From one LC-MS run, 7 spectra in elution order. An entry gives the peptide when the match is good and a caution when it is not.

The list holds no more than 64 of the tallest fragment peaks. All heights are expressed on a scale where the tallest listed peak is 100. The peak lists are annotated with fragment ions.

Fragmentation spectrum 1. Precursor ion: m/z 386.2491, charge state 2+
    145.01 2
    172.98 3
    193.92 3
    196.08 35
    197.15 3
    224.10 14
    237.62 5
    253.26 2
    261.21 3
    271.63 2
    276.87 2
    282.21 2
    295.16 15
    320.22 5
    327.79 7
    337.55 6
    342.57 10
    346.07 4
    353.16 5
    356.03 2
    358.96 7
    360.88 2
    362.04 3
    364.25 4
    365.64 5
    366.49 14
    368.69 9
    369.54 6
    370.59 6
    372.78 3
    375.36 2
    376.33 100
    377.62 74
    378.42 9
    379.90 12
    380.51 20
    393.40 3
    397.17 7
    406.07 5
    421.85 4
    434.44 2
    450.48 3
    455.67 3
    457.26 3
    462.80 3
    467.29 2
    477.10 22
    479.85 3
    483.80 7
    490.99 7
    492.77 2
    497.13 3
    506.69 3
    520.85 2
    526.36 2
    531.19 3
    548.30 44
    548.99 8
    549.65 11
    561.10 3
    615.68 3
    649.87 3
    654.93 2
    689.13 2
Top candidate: unidentified

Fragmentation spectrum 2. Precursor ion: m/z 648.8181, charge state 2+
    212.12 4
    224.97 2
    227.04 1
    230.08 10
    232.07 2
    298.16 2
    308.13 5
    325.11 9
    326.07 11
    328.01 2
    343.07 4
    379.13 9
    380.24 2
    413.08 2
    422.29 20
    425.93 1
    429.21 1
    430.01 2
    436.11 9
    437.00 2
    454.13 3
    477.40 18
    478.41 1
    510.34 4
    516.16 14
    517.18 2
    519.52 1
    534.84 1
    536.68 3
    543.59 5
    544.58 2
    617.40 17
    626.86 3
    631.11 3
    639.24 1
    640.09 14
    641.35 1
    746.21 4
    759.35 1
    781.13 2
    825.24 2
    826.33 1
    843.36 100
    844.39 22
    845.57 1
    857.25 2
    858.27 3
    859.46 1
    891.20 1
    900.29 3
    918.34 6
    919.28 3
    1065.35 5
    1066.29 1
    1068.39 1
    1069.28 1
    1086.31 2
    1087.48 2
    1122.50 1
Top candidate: unidentified

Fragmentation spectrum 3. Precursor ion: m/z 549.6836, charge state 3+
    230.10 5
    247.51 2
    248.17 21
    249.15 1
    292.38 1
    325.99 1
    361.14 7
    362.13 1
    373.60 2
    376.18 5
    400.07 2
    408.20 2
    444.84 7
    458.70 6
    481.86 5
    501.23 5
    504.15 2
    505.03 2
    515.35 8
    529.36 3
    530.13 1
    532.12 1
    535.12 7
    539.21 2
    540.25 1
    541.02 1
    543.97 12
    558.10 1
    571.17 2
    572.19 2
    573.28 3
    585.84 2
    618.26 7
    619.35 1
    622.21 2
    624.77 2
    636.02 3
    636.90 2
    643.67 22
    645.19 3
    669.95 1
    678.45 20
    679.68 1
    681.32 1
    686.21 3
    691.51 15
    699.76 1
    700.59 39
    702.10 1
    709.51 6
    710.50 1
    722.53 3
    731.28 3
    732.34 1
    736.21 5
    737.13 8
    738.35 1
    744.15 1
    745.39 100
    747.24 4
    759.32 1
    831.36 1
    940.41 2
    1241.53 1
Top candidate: unknown

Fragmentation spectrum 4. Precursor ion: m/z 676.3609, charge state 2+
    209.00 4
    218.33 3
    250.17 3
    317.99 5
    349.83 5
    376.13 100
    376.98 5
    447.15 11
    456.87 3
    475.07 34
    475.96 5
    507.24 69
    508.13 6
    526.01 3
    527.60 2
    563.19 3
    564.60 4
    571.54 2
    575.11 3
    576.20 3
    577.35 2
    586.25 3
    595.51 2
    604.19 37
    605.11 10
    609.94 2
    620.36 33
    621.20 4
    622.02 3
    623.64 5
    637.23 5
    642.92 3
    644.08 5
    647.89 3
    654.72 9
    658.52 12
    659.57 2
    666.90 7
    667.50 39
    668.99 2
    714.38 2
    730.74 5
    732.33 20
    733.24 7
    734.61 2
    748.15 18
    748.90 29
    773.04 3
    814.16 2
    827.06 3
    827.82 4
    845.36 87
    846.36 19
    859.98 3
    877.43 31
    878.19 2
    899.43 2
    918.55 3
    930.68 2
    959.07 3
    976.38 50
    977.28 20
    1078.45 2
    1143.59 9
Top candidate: unidentified

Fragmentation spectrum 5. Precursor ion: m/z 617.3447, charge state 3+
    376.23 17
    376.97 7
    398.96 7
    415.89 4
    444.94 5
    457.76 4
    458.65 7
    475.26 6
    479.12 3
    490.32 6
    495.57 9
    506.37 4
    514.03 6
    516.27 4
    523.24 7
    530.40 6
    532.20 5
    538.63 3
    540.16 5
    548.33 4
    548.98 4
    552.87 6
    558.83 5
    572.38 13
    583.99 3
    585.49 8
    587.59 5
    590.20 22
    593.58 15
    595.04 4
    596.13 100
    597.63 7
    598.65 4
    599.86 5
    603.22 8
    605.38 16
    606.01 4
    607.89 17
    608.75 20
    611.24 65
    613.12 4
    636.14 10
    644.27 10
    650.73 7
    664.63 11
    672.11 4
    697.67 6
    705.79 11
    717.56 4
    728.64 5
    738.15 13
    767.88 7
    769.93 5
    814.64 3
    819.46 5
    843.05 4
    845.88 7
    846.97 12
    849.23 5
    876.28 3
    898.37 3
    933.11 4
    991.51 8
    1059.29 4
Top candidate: unknown

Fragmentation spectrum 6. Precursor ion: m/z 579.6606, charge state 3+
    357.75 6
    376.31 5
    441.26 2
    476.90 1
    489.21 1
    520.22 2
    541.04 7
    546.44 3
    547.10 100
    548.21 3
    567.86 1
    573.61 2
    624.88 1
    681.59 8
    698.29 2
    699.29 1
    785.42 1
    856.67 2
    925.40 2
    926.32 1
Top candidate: unknown

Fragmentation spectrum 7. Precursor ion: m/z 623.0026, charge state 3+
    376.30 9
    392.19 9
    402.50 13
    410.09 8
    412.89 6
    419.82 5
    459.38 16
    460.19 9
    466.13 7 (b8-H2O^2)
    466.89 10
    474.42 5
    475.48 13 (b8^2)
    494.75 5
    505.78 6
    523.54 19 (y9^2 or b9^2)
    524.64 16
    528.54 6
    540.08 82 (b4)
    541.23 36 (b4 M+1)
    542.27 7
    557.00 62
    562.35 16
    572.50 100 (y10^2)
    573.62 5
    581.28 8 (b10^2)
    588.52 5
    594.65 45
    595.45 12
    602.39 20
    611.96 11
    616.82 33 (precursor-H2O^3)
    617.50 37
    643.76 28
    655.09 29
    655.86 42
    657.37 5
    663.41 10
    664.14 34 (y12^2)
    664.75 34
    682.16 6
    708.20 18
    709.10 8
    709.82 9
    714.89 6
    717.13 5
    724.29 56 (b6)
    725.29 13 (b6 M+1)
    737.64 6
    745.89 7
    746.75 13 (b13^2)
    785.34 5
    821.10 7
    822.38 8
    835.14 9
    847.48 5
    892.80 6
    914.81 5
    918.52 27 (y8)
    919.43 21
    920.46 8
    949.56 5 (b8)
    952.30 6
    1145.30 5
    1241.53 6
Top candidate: (+229.16)-GPGVPSPQPDVTMLSR (doubtful)

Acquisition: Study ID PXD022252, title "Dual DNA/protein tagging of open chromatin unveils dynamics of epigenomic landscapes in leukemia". Taxonomy: Homo sapiens. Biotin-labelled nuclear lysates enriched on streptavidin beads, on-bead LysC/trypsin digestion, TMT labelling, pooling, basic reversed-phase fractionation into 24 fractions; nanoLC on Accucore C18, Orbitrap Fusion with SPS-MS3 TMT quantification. Sample conditions: material: nuclear lysate; extract: streptavidin enrichment of biotin-tagged chromatin proteins. Digestion of the proteins employed trypsin. Mass spectrometer LTQ Orbitrap, fragmentation CID. Fragment tolerance: 0.5 m/z.